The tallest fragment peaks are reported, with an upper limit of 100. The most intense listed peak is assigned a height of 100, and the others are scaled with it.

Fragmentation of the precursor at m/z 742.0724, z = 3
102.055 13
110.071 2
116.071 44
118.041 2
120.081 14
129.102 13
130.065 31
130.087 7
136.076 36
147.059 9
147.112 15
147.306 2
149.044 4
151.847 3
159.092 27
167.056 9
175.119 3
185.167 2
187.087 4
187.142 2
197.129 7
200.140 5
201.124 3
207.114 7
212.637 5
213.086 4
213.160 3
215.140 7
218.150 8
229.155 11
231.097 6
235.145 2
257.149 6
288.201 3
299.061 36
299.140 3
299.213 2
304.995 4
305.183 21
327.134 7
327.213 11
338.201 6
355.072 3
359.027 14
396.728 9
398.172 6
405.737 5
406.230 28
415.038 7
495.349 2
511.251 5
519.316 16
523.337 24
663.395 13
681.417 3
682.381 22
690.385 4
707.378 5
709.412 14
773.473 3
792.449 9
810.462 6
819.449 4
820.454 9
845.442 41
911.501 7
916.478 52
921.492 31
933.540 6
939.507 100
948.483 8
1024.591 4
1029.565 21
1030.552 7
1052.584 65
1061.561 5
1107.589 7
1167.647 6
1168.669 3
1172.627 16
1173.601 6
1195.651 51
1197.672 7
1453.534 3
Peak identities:
  147.112 y1 +K
  218.150 y2 +A
  305.183 y3 +S
  406.230 y4 +T
  519.316 y5 +L
  682.381 y6 +Y
  845.442 y7 +Y
  916.478 y8 +A
  1029.565 y9 +L
  1172.627 y10 +E[+14.0157]
  327.213 b3 +RGI
  212.637 b4++ +P
  523.337 b5 +V
  709.412 b6 +W
  810.462 b7 +T
  405.737 b7++
  939.507 b8 +E
  1052.584 b9 +I
  1195.651 b10 +E[+14.0157]
  690.385 b12++ +LA
  129.102 y1-H2O
  130.087 y1-NH3
  200.140 y2-H2O
  201.124 y2-NH3
  792.449 b7-H2O
  396.728 b7-H2O++
  921.492 b8-H2O
  1030.552 b18-H2O++
  299.213 a3
  681.417 a6
  1024.591 a9
  1167.647 a10
  197.129 internal PV
  213.086 internal TE-H2O
  215.140 internal LT
  229.155 internal IE[+14.0157]-CO
  231.097 internal TE
  257.149 internal IE[+14.0157]
  299.140 internal YY-CO
  327.134 internal YY
  398.172 internal AYY
  102.055 immonium E
  136.076 immonium Y
  159.092 immonium W
Proposed peptide: RGIPVWTEIE[+14.0157]LAYYLTSAK
Chance of being right: 0.90
Modified residues: methylation on E10; Calculated mass: 2223.1940 Da; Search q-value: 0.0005; Protein match: UDP-N-acetylmuramoylalanine--D-glutamate ligase (murD, Q03522); Location: 96-114; Order taken from the database: R1-I3

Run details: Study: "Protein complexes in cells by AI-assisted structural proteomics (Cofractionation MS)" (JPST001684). Sample organism: Bacillus subtilis subsp. subtilis str. 168. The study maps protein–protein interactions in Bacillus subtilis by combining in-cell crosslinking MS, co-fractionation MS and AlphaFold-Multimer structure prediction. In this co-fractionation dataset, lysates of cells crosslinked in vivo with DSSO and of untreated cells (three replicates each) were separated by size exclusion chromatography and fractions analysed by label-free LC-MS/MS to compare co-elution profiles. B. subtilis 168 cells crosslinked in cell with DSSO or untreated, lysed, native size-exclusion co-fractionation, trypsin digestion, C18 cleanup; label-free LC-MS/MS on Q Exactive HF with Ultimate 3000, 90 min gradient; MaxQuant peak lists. Sample conditions: strain: 168. Digestion enzyme: trypsin.